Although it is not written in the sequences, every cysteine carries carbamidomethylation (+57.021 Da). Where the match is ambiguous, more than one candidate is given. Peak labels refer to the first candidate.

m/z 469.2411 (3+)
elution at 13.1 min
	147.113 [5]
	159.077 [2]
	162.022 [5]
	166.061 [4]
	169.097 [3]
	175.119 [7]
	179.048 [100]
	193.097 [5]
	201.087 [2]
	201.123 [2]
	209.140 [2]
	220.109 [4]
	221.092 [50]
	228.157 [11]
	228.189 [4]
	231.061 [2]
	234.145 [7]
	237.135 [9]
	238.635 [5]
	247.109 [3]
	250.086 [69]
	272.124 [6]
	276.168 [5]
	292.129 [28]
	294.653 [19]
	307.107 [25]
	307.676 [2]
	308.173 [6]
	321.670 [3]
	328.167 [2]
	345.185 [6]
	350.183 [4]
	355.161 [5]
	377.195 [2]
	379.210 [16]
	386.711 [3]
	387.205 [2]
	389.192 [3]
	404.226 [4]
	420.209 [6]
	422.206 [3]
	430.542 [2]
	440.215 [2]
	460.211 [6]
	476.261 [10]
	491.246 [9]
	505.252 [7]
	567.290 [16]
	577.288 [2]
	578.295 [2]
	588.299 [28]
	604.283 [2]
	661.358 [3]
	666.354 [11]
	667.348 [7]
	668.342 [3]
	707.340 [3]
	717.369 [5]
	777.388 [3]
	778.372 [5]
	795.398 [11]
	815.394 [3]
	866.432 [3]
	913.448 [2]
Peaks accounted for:
* 147.11 = y1
* 234.15 = y2
* 420.21 = y4
* 491.25 = y5
* 588.30 = y6
* 294.65 = y6^2
* 237.14 = b2
* 308.17 = b3
* 379.21 = b4
* 476.26 = b5
* 238.64 = b5^2
* 717.37 = b8
* 815.39 = y9-H2O
* 505.25 = y11-H2O^2
* 321.67 = b7-H2O^2
* 350.18 = b8-H2O^2
* 209.14 = a2
* 355.16 = internal-PAGE
* 377.20 = internal-HAAP
* 440.22 = internal-PPSGT
Rank 1: VHAAPPSGTPAGESK
Confidence: 99%
Modified residues: none
Theoretical neutral mass: 1404.6997 Da
Precursor error: +1.2 ppm
Bond coverage: 10 of 14
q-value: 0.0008
Organism: Equus caballus
Measured neutral mass: 1404.701 Da

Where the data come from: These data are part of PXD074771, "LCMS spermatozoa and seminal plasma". The sample was taken from Equus caballus. Paired proteomic comparison of seminal plasma and spermatozoa fractions obtained from the same ejaculates of adult stallions. The aim is to compare abundance-based functional specialization between the two semen compartments. Sample details: material: seminal plasma. The peptides result from digestion with trypsin. Instrument = Q Exactive HF; fragmentation = HCD.